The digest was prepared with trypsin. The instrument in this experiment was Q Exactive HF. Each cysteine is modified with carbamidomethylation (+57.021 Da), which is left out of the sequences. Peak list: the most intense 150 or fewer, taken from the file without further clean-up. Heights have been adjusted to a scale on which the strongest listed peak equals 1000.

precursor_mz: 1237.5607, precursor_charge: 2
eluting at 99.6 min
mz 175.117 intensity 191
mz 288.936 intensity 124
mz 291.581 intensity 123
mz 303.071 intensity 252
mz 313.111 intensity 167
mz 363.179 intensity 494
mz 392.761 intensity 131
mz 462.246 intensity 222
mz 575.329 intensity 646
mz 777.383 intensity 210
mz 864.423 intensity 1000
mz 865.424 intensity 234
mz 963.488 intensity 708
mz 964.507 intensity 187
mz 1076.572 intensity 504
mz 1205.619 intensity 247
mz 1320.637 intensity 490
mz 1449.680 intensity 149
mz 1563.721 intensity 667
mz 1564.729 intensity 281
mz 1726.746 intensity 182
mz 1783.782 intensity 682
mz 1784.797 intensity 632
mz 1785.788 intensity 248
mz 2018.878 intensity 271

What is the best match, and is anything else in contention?
AAANESFGYNEDEIVSSDIVGMR (prob. 0.99)

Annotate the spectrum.
175.117 [y1], 363.179 [y3], 462.246 [y4], 575.329 [y5], 777.383 [y7], 864.423 [y8], 865.424 [y8 isotope], 963.488 [y9], 1076.572 [y10], 1205.619 [y11], 1320.637 [y12], 1449.680 [y13], 1563.721 [y14], 1564.729 [y14 isotope]

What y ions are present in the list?
y1, y3, y4, y5, y7, y8, y9, y10, y11, y12, y13 and y14.

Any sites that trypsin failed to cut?
No missed cleavages.